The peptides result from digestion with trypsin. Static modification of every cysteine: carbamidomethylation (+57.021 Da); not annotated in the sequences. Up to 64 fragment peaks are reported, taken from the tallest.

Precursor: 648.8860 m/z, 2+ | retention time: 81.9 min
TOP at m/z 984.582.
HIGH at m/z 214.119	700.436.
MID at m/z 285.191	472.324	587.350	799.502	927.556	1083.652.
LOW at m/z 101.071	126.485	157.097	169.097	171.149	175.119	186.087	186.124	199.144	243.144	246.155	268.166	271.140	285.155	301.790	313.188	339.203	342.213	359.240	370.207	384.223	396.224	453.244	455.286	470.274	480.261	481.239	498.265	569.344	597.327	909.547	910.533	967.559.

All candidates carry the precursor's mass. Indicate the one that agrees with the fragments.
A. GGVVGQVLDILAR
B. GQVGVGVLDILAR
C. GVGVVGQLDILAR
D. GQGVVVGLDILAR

(A)

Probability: 99%
Fragment annotation: 175.119 (y_1), 246.155 (y_2), 359.240 (y_3), 472.324 (y_4), 587.350 (y_5), 700.436 (y_6), 799.502 (y_7), 927.556 (y_8), 984.582 (y_9), 1083.652 (y_10), 214.119 (b_3), 313.188 (b_4), 370.207 (b_5), 498.265 (b_6), 597.327 (b_7), 342.213 (y_3-NH3), 569.344 (y_5-H2O), 909.547 (y_8-H2O), 910.533 (y_8-NH3), 967.559 (y_9-NH3), 480.261 (b_6-H2O), 481.239 (b_6-NH3), 186.124 (a_3), 285.191 (a_4), 470.274 (a_6), 157.097 (GV internal), 171.149 (VV-CO internal), 186.087 (GQ internal), 199.144 (VV internal), 285.155 (VGQ internal), 384.223 (VVGQ internal), 455.286 (LDIL internal), 101.071 (immonium Q)